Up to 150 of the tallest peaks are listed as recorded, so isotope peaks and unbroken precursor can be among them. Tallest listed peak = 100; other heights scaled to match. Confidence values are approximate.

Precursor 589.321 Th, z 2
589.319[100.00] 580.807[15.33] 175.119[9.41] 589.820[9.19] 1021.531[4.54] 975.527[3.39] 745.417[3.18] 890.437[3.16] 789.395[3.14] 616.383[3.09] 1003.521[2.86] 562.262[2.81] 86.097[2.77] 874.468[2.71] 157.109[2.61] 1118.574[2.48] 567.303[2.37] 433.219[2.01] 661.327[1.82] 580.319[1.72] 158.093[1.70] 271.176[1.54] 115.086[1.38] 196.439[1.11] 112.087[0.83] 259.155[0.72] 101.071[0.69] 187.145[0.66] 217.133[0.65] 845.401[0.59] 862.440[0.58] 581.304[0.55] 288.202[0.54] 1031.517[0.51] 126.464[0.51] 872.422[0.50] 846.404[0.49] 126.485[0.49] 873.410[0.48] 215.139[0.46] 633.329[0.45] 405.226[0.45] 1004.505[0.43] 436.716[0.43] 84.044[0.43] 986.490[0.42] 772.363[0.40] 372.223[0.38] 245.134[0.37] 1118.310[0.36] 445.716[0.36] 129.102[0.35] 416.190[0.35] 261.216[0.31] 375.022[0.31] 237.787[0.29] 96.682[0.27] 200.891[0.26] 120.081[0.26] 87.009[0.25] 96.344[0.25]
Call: RFEEVQTLR (prob. 0.99)
Explained intensity: 93%
Bonds covered: 8 of 8
From protein: Nucleoporin NUP82 (SMACR_05282, A0A8S8ZLS3)
Neutral mass: 1176.627 Da
Order not shown by the fragments: none
Matched peaks: 175.12 = y1 | 288.20 = y2 | 259.16 = y4²⁺ | 616.38 = y5 | 745.42 = y6 | 874.47 = y7 | 1021.53 = y8 | 433.22 = b3 | 562.26 = b4 | 661.33 = b5 | 789.40 = b6 | 890.44 = b7 | 445.72 = b7²⁺ | 1003.52 = b8 | 157.11 = y1-H2O | 158.09 = y1-NH3 | 271.18 = y2-NH3 | 372.22 = y3-NH3 | 1004.51 = y8-NH3 | 416.19 = b3-NH3 | 772.36 = b6-NH3 | 872.42 = b7-H2O | 873.41 = b7-NH3 | 436.72 = b7-H2O²⁺ | 986.49 = b8-NH3 | 405.23 = a3 | 862.44 = a7 | 975.53 = a8 | 580.32 = p-H2O²⁺ | 580.81 = p-NH3²⁺ | 589.32 = p²⁺ | 187.15 = TL-CO internal | 215.14 = TL internal | 84.04 = immonium E-H2O | 86.10 = immonium L/I | 101.07 = immonium Q | 112.09 = immonium R-NH3 | 120.08 = immonium F | 581.30 = p-NH3²⁺ isotope | 589.82 = p²⁺ isotope

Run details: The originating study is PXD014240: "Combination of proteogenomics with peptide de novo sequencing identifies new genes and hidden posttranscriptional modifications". The sample was prepared from Sordaria macrospora. The sample: strain: R19027 (wild type); genotype: wild type; genome: PRJNA391581; material: mycelium; time: 7 days; medium: BMM liquid medium; method: trypsin digestion, pH 8. Enzyme: trypsin.